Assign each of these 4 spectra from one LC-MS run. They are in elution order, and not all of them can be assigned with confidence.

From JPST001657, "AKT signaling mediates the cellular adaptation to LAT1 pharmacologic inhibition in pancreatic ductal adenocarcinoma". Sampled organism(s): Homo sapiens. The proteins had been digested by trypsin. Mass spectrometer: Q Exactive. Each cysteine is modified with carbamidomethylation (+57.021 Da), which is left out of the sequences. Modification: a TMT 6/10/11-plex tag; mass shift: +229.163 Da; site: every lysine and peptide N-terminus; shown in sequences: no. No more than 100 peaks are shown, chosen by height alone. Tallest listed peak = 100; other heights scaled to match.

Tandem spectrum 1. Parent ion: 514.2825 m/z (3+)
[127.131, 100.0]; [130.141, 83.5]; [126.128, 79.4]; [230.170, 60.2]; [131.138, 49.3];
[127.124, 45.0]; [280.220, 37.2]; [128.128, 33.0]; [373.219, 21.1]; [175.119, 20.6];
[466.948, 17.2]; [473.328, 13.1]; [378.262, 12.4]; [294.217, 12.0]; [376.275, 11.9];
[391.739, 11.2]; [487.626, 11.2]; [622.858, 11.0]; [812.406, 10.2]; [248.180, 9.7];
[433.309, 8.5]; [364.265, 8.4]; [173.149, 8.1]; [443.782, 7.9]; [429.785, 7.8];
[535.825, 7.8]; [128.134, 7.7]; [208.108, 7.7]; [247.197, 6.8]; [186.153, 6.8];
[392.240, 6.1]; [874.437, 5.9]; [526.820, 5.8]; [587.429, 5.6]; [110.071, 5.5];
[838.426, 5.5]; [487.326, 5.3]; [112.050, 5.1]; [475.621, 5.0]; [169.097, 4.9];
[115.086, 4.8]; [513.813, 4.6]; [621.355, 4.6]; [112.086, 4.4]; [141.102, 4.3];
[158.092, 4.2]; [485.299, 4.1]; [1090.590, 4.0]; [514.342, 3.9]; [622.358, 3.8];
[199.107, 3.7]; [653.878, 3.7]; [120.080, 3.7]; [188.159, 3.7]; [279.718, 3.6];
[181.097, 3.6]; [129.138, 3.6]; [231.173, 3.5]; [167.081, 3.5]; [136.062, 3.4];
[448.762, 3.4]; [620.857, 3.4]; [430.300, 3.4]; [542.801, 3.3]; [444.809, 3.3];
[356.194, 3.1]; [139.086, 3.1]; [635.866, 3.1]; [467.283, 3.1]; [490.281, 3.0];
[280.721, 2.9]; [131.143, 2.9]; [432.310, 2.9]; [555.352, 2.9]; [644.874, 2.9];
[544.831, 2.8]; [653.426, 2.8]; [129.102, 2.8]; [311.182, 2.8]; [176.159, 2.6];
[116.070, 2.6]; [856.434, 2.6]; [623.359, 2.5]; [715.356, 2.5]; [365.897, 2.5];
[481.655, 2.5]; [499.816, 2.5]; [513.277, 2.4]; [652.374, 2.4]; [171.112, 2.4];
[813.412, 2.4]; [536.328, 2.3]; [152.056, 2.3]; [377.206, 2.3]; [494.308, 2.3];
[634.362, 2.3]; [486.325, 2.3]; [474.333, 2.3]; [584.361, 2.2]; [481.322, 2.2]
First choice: KPAMTT[Phospho]PTR [70%]; else KPAMT[Phospho]TPTR [25%]
Protein's organism: Homo sapiens
Marked peaks (top candidate):
m/z 127.131: tag reporter
m/z 130.141: tag reporter
m/z 126.128: tag reporter
m/z 230.170: whole tag
m/z 131.138: tag reporter
m/z 127.124: tag reporter
m/z 128.128: tag reporter
m/z 373.219: y3
m/z 175.119: y1
m/z 378.262: b3²⁺
m/z 294.217: b1²⁺
m/z 443.782: b4²⁺
m/z 535.825: b6-H3PO4²⁺
m/z 128.134: tag reporter
m/z 587.429: b1
m/z 112.086: R-NH3 immonium
m/z 158.092: y1-NH3
m/z 485.299: b5-H2O²⁺
m/z 129.138: tag reporter
m/z 231.173: whole tag 13C
m/z 356.194: y3-NH3
m/z 131.143: tag reporter
m/z 856.434: y8-H3PO4
m/z 536.328: b6-H3PO4²⁺ 13C
m/z 494.308: b5²⁺

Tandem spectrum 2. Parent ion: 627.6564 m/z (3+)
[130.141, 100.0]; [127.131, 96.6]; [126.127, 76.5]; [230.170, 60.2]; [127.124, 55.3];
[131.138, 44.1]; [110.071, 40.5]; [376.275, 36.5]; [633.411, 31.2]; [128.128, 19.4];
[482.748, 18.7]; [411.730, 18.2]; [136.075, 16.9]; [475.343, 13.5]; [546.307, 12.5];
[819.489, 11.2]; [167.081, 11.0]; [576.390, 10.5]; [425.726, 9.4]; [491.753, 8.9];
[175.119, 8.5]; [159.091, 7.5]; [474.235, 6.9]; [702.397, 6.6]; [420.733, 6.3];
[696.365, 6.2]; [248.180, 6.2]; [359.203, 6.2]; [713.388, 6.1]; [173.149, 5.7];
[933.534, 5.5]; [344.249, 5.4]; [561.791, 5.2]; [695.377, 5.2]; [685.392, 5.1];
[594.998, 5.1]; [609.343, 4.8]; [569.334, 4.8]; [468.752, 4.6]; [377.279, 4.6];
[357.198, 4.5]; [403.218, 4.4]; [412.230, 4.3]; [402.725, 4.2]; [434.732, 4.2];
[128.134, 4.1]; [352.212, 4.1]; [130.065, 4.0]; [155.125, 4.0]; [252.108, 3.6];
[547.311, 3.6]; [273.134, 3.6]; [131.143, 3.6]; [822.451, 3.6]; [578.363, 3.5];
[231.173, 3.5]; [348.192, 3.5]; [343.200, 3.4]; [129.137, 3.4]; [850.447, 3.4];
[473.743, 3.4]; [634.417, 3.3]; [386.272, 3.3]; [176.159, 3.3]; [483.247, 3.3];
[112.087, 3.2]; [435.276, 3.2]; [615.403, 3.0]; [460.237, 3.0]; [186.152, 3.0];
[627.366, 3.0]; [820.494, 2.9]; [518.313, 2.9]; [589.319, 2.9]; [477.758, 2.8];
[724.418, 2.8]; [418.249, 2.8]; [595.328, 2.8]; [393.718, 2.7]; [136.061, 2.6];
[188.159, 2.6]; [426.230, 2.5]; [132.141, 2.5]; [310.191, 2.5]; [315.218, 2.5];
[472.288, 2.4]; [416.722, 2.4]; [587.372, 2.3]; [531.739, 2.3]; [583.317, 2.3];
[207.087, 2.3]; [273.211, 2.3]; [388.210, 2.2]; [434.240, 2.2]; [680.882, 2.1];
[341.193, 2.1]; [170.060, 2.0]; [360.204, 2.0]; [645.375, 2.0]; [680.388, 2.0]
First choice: RGGS[Phospho]GSHNWGTVK [95%]
Theoretical neutral mass: 1879.9460 Da; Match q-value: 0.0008; Protein's organism: Homo sapiens; Order not fixed by the main ion series: G2-H7
Marked peaks:
m/z 130.141: tag reporter
m/z 127.131: tag reporter
m/z 126.127: tag reporter
m/z 230.170: whole tag
m/z 127.124: tag reporter
m/z 131.138: tag reporter
m/z 110.071: H immonium
m/z 376.275: y1
m/z 633.411: y4
m/z 128.128: tag reporter
m/z 482.748: b8-H3PO4²⁺
m/z 475.343: y2
m/z 819.489: y5
m/z 576.390: y3
m/z 425.726: b7-H3PO4²⁺
m/z 159.091: W immonium
m/z 713.388: b6-H3PO4
m/z 933.534: y6
m/z 594.998: p-H3PO4³⁺
m/z 569.334: b4-H3PO4
m/z 377.279: y1 13C
m/z 357.198: b6-H3PO4²⁺
m/z 128.134: tag reporter
m/z 131.143: tag reporter
m/z 231.173: whole tag 13C
m/z 129.137: tag reporter
m/z 850.447: b7-H3PO4
m/z 634.417: y4 13C
m/z 386.272: b1
m/z 483.247: b8-H3PO4²⁺ 13C
m/z 112.087: R-NH3 immonium
m/z 615.403: y4-H2O
m/z 820.494: y5 13C
m/z 595.328: p-H3PO4³⁺ 13C
m/z 426.230: b7-H3PO4²⁺ 13C
m/z 132.141: tag reporter 13C
m/z 531.739: b8²⁺

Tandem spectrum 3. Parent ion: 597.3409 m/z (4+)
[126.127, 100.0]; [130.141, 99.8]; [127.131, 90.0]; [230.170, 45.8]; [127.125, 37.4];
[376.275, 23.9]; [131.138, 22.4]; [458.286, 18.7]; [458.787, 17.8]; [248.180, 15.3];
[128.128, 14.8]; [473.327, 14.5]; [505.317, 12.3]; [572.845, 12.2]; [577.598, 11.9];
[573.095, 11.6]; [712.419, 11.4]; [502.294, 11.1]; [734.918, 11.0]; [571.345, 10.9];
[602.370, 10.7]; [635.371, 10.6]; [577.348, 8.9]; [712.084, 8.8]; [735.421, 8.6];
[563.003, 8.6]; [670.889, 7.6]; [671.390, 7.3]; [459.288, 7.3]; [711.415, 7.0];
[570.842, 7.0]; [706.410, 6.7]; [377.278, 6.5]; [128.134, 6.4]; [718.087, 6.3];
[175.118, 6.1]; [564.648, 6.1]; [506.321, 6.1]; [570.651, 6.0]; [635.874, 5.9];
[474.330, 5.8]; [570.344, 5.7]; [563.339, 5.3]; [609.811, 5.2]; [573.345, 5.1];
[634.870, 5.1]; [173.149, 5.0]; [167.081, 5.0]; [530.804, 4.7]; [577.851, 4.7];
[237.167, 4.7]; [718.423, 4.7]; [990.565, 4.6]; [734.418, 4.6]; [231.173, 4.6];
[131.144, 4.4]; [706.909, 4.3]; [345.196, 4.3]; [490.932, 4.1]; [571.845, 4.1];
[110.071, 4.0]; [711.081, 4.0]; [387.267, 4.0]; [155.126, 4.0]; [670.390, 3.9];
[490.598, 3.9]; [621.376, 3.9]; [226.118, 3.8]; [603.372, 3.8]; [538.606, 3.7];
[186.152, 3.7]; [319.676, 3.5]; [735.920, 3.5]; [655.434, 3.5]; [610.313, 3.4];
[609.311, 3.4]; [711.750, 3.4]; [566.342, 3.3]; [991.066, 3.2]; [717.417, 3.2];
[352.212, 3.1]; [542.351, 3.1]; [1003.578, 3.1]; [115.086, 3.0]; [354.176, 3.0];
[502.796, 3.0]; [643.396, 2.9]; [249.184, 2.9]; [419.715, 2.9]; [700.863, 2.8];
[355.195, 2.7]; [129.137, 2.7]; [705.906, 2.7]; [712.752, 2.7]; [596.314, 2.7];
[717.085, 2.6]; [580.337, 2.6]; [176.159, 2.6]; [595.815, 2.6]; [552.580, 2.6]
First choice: DKVSDGVTKS[Phospho]PEK [90%]; else DKVSDGVT[Phospho]KSPEK [10%]
Theoretical neutral mass: 2385.3328 Da; Protein's organism: Homo sapiens; Order not fixed by the main ion series: K2-D5, T8-S10
Marked peaks (top candidate):
m/z 126.127: tag reporter
m/z 130.141: tag reporter
m/z 127.131: tag reporter
m/z 230.170: whole tag
m/z 127.125: tag reporter
m/z 376.275: y1
m/z 131.138: tag reporter
m/z 128.128: tag reporter
m/z 505.317: y2
m/z 572.845: p-H3PO4⁴⁺
m/z 573.095: p-H3PO4⁴⁺ 13C
m/z 502.294: b5²⁺
m/z 602.370: y3
m/z 377.278: y1 13C
m/z 128.134: tag reporter
m/z 506.321: y2 13C
m/z 573.345: p-H3PO4⁴⁺ 13C2
m/z 530.804: b6²⁺
m/z 231.173: whole tag 13C
m/z 131.144: tag reporter
m/z 345.196: b1
m/z 603.372: y3 13C
m/z 1003.578: b5
m/z 502.796: b5²⁺ 13C
m/z 643.396: y8-H3PO4²⁺
m/z 129.137: tag reporter
m/z 580.337: b7²⁺

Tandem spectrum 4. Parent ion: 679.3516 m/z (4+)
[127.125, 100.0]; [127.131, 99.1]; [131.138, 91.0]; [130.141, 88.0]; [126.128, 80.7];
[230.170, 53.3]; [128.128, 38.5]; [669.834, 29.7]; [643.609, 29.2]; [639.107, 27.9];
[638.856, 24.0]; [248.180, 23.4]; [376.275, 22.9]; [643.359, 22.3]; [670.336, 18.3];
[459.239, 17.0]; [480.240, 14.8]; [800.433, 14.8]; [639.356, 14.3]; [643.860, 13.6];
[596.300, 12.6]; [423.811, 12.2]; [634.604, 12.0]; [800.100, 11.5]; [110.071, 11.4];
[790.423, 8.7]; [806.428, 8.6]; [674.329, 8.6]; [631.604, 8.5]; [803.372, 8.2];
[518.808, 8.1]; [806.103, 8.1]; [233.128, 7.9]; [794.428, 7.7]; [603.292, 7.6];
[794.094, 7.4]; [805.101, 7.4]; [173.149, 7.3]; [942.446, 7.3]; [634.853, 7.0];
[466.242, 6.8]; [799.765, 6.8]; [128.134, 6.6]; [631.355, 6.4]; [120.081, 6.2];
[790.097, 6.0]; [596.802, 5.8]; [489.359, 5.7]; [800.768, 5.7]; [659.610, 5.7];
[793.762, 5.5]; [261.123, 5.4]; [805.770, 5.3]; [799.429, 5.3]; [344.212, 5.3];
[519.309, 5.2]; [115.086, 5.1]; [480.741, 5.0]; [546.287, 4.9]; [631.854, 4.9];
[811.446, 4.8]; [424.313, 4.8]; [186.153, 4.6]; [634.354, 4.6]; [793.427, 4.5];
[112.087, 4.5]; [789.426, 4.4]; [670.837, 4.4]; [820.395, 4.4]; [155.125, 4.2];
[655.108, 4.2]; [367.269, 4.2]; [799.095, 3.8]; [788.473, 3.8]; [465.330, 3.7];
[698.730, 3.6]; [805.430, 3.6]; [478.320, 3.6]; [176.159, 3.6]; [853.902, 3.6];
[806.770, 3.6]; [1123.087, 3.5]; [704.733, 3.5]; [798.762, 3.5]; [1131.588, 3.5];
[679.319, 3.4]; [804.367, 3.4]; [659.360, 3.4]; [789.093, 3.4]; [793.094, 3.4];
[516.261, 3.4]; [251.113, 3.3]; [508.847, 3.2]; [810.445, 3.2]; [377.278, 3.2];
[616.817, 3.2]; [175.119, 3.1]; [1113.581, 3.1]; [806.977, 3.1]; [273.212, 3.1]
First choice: NDGSAERPYFM[Oxidation]SST[Phospho]LKK [55%]; else NDGSAERPY[Phospho]FM[Oxidation]SSTLKK [30%]; else NDGSAERPYFM[Oxidation]SS[Phospho]TLKK [10%]
Protein's organism: Homo sapiens
Marked peaks (top candidate):
m/z 127.125: tag reporter
m/z 127.131: tag reporter
m/z 131.138: tag reporter
m/z 130.141: tag reporter
m/z 126.128: tag reporter
m/z 230.170: whole tag
m/z 128.128: tag reporter
m/z 376.275: y1
m/z 459.239: b2
m/z 480.240: b7²⁺
m/z 423.811: y3²⁺
m/z 674.329: b5
m/z 803.372: b6
m/z 603.292: b4
m/z 942.446: b7-NH3
m/z 128.134: tag reporter
m/z 120.081: F immonium
m/z 344.212: b1
m/z 480.741: b7²⁺ 13C
m/z 424.313: y3²⁺ 13C
m/z 112.087: R-NH3 immonium
m/z 367.269: y2²⁺
m/z 465.330: y4-H3PO4²⁺
m/z 516.261: b3
m/z 508.847: y5-H3PO4²⁺
m/z 377.278: y1 13C